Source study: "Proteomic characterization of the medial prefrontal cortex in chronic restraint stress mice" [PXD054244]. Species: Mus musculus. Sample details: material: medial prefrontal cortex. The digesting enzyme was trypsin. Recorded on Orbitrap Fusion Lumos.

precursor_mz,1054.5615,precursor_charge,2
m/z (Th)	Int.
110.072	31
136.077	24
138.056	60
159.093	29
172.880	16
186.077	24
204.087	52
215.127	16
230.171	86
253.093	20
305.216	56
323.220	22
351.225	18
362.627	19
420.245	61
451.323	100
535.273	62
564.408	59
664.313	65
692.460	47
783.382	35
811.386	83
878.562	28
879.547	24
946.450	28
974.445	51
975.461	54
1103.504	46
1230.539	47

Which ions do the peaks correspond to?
[(451.323, "y_1 +K(+304.21)"), (564.408, "y_2 +L"), (692.460, "y_3 +Q"), (878.562, "y_4 +W"), (420.245, "b_1 +(+304.21)-D"), (535.273, "b_2 +D"), (664.313, "b_3 +E"), (811.386, "b_4 +F"), (974.445, "b_5 +Y"), (946.450, "a_5"), (136.077, "imm. Y"), (159.093, "imm. W"), (305.216, "whole tag")]

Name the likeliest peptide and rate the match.
(+304.21)-DDEFYQQWQLK(+304.21)
Confidence in the match: 90%